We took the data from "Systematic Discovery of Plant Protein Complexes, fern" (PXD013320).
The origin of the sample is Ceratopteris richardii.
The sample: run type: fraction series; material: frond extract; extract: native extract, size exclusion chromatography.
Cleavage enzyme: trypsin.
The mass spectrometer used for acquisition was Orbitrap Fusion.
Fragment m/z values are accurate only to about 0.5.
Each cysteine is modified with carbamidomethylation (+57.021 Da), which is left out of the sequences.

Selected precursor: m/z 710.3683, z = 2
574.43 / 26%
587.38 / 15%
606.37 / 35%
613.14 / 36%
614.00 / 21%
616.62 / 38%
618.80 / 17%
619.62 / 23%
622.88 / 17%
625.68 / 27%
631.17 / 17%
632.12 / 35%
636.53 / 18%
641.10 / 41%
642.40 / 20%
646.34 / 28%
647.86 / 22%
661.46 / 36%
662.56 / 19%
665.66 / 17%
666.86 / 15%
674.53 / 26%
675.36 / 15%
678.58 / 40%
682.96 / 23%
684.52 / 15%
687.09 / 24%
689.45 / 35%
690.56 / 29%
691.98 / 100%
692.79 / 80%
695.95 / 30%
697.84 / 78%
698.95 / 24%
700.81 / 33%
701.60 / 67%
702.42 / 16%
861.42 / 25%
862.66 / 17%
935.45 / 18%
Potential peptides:
1. LEASSATVSQLEGK - tentative
Marked peaks: 574.43 -> y5, 642.40 -> b7-H2O, 661.46 -> y6, 662.56 -> y6 M+1, 701.60 -> precursor-H2O++, 861.42 -> y8